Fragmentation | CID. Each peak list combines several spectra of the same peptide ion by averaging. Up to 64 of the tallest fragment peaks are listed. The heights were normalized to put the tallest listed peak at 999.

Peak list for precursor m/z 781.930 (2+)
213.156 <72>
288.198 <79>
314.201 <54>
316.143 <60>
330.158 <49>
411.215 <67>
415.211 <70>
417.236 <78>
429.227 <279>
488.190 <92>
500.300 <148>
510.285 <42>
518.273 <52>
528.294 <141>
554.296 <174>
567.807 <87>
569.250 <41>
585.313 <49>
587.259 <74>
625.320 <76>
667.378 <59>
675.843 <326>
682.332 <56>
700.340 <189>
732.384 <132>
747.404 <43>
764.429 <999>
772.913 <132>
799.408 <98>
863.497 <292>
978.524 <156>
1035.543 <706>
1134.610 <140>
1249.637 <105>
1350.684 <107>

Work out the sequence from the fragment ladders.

The precursor has m/z 781.930 and charge 2+, which gives a neutral mass of 1561.845 Da.

y-ion series, C-terminus onward, starting at 19.018 (water plus a proton):
y2 288.198: +269.180 = maybe L/I + R; order not shown
y3 417.236: +129.038 = E
y4 554.296: +137.060 = H
y5 667.378: +113.082 = L/I
y6 764.429: +97.051 = P
y7 863.497: +99.068 = V
y8 978.524: +115.027 = D
y9 1035.543: +57.019 = G
y10 1134.610: +99.067 = V
y11 1249.637: +115.027 = D
y12 1350.684: +101.047 = T
MH+ minus the last y ion: 212.17 = maybe L/I + V; order not shown

b ladder, starting at 1.007 for a proton, read from the N-terminus:
b2 213.156: +212.149 = maybe L/I + V; order not shown
b3 314.201: +101.045 = T
b4 429.227: +115.026 = D
b5 528.294: +99.067 = V
b6 585.313: +57.019 = G
b7 700.340: +115.027 = D
b8 799.408: +99.068 = V

These steps get as far as <gap 212.149>TDVGDVPLHE<gap 269.180>, leaving the gaps open. Read L as L or I.

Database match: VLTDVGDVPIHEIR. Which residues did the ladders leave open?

- VL: calculated 212.152, observed 212.149
- IR: calculated 269.185, observed 269.180
The peptide's calculated mass is 1561.846 Da.

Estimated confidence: high
Peak annotations:
y6: 764.429
y9: 1035.543
y12²⁺: 675.843
y7: 863.497
b4: 429.227
b7: 700.340
y4: 554.296
y8: 978.524
a5: 500.300
b5: 528.294
y10: 1134.610
y13²⁺: 732.384
prec-H2O²⁺: 772.913
y12: 1350.684
y11: 1249.637
b8: 799.408
y10²⁺: 567.807
y2: 288.198
y3: 417.236
y11²⁺: 625.320
b2: 213.156
b4-H2O: 411.215
int(TDV): 316.143
y5: 667.378
b7-H2O: 682.332
b3: 314.201
y9²⁺: 518.273
int(LTD): 330.158
b6: 585.313
y6-NH3: 747.404
b5-H2O: 510.285